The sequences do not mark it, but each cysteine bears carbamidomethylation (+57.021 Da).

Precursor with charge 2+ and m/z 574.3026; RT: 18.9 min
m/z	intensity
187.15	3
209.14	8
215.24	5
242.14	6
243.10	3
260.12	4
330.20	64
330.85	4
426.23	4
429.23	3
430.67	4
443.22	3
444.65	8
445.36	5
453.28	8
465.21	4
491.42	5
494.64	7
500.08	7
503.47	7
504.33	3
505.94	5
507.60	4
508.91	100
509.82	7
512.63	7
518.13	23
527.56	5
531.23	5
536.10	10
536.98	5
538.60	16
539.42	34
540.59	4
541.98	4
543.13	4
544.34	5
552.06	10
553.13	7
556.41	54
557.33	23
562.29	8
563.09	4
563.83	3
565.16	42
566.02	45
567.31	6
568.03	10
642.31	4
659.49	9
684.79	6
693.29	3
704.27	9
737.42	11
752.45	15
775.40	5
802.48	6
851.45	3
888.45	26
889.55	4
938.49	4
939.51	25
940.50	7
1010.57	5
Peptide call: HAHRSDALQL - 0.99
Chemical formula: C48H78N18O15; Monoisotopic mass: 1146.5894 Da; Source protein: Urokinase-type plasminogen activator (PLAU, P00749); Location: 105-114; Organism: Homo sapiens; Observed mass: 1146.591 Da
Assigned peaks:
260.12	y2
802.48	y7
939.51	y8
1010.57	y9
209.14	b2
704.27	b6
775.40	b7
888.45	b8
444.65	b8(2+)
508.91	b9(2+)
242.14	y2-H2O
426.23	y4-H2O
565.16	p-H2O(2+)
889.55	b8+i
940.50	y8+i

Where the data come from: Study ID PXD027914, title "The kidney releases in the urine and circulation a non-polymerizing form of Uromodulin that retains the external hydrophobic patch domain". Derived from Homo sapiens. Experimental condition: method: Orbitrap Fusion Lumos, chymotrypsin digest, CID. Enzymatic digestion was performed using chymotrypsin. Fragmentation = CID. Fragment masses are of low resolution, good to about 0.5 m/z.